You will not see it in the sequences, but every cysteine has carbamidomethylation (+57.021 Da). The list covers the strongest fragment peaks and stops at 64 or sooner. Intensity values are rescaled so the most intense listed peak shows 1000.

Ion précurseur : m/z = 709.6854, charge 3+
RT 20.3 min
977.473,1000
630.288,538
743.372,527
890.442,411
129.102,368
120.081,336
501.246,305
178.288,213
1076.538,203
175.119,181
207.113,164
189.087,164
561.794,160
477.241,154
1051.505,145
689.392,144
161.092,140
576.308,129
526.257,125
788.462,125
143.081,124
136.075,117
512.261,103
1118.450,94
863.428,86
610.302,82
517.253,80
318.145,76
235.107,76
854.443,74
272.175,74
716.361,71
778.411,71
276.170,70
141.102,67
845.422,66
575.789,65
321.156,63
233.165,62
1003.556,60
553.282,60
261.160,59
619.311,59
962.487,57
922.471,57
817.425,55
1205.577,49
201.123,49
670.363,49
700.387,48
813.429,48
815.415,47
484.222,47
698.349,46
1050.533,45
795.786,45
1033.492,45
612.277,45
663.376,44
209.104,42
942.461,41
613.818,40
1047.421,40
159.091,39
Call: STFKKADGSEVSFLEYYR
Reliability: 99%
Mods: none
Precursor mass error: +1.1 ppm
Cleavages seen: 11 of 17
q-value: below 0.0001
Source protein: Piwi-like protein 1 (Piwil1, Q9JMB7)
Location: 331-348
Taxon: Mus musculus
Interpreted peaks:
| m/z | ion |
|---|---|
| 175.119 | y1 |
| 501.246 | y3 |
| 630.288 | y4 |
| 743.372 | y5 |
| 890.442 | y6 |
| 977.473 | y7 |
| 1076.538 | y8 |
| 1205.577 | y9 |
| 189.087 | b2 |
| 663.376 | b6 |
| 778.411 | b7 |
| 922.471 | b9 |
| 1051.505 | b10 |
| 526.257 | b10^2+ |
| 575.789 | b11^2+ |
| 619.311 | b12^2+ |
| 321.156 | y2-NH3 |
| 484.222 | y3-NH3 |
| 612.277 | y4-H2O |
| 318.145 | b3-H2O |
| 817.425 | b8-H2O |
| 1033.492 | b10-H2O |
| 517.253 | b10-H2O^2+ |
| 610.302 | b12-H2O^2+ |
| 161.092 | a2 |
| 207.113 | int SF-CO |
| 233.165 | int FL-CO |
| 235.107 | int SF |
| 261.160 | int FL |
| 276.170 | int FK |
| 120.081 | imm(F) |
| 136.075 | imm(Y) |
Probable co-eluting peptide: DAKLDKGQIQEIVLVGGSTR/3 at m/z 709.73, with y5 477.241, y6 576.308, y7 689.392, y8 788.462

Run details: Origin (species): Mus musculus. The study asks how the NMD endonuclease SMG6 acts in male germ cells and whether it links to the chromatoid body and the piRNA pathway. Testis lysates from adult mice were immunoprecipitated with anti-SMG6, anti-SMG7 or rabbit IgG control, and the bound proteins were identified by mass spectrometry. Cleavage enzyme: trypsin. The instrument in this experiment was LTQ Orbitrap Elite; ions were fragmented by HCD.